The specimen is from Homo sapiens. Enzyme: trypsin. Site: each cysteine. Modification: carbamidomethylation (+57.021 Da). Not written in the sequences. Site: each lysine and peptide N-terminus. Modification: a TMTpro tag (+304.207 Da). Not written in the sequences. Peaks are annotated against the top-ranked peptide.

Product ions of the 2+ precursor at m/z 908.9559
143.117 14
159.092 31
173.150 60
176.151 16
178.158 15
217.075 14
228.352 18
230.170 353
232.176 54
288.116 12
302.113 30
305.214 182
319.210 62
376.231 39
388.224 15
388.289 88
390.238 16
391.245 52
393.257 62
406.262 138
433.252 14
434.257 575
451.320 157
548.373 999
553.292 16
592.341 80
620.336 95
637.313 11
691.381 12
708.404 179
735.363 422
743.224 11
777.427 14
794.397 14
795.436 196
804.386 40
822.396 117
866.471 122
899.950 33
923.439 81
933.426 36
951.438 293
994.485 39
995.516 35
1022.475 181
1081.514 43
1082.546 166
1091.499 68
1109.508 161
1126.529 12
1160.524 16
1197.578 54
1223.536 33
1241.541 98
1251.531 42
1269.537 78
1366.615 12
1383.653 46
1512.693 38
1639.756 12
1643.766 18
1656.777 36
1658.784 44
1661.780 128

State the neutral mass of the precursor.
That works out to 1815.897 Da: (m/z − 1.00728) × 2.

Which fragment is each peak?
[(451.320, "y1"), (548.373, "y2"), (708.404, "y3"), (795.436, "y4"), (866.471, "y5"), (995.516, "y6"), (1082.546, "y7"), (1197.578, "y8"), (1383.653, "y9"), (434.257, "b1"), (620.336, "b2"), (735.363, "b3"), (822.396, "b4"), (951.438, "b5"), (1022.475, "b6"), (1109.508, "b7"), (1269.537, "b8"), (691.381, "y3-NH3"), (777.427, "y4-H2O"), (804.386, "b4-H2O"), (933.426, "b5-H2O"), (1091.499, "b7-H2O"), (1251.531, "b8-H2O"), (406.262, "a1"), (592.341, "a2"), (794.397, "a4"), (923.439, "a5"), (994.485, "a6"), (1081.514, "a7"), (1241.541, "a8"), (899.950, "parent-H2O²⁺"), (288.116, "internal-SEA"), (302.113, "internal-WD"), (159.092, "imm. W"), (305.214, "tag ion")]

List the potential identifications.
1. EWDSEASCPK, probability 99%

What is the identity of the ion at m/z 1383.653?
m/z 1383.653, ion y9, the last 9 residues (WDSEASCPK), charge 1+.